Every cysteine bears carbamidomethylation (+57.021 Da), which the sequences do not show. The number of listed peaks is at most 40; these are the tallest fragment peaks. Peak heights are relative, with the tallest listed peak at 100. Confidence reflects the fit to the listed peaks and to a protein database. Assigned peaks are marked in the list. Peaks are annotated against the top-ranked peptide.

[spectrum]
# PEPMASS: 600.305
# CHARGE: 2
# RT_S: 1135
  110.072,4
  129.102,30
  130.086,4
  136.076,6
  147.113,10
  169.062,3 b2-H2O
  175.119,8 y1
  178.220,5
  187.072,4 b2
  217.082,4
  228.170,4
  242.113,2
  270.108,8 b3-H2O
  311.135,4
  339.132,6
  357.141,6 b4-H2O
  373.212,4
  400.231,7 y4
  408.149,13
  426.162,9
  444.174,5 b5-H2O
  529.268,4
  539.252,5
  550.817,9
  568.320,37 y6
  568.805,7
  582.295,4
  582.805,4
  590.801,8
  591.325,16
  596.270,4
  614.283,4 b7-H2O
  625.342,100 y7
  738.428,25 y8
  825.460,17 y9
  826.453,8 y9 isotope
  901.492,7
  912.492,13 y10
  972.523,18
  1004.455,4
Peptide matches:
* EGTSSIGPAGPAR, probability 0.99
Mods: none | Calculated monoisotopic mass: 1198.5942 Da | Explained intensity: 56% | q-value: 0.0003 | Observed mass: 1198.595 Da | Peptide ends: one end was not made by the enzyme | Stretches of unproven order: E1-G2, P8-A9, G10-A12

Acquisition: Sample conditions: run type: standard; material: synthetic tryptic peptide pool. These are HCD spectra acquired on Orbitrap Fusion ETD. The peptides are synthetic standards.